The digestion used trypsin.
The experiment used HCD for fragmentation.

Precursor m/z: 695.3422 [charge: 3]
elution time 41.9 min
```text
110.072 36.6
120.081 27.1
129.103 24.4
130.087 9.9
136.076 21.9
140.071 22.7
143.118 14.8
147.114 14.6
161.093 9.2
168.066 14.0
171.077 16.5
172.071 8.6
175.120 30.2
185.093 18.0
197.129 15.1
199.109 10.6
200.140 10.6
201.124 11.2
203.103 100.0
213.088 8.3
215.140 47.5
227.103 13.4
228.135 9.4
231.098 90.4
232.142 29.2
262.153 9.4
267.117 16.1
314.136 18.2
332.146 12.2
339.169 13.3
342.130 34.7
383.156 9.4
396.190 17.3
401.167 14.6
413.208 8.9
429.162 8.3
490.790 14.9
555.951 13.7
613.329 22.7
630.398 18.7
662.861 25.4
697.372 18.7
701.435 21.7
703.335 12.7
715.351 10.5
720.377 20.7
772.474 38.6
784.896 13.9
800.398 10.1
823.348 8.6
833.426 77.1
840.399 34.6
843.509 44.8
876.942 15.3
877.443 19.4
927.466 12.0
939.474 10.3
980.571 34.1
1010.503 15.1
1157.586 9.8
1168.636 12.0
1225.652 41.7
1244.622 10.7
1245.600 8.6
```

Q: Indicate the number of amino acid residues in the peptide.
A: 21 residues in total.

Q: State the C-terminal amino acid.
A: R = arginine.

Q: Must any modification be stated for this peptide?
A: No modification to report.

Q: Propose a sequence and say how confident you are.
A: TETSPEDVGGMHAAAGILTAR 99%

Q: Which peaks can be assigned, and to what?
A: imm(H) (110.072), y1 (175.120), internal SP (185.093), internal LT-H2O (197.129), internal PE-CO (199.109), a2 (203.103), b2-H2O (213.088), internal LT (215.140), internal PE (227.103), b2 (231.098), b3-H2O (314.136), b3 (332.146), internal PED (342.130), b4-H2O (401.167), internal SPED (429.162), y10++ (490.790), y13++ (613.329), y6 (630.398), y14++ (662.861), y7 (701.435), y15++ (720.377), y8 (772.474), y16++ (784.896), y17++ (833.426), y9 (843.509), y18++ (876.942), y18++ 13C (877.443), y19++ (927.466), y10 (980.571), y12 (1168.636), y13 (1225.652)
Probably mixed in: EINGAGINASFAVHQDIDGR, 3+, precursor 695.34. Ions: y2 (232.142), y6 (703.335), y7 (840.399), y8 (939.474), y9 (1010.503)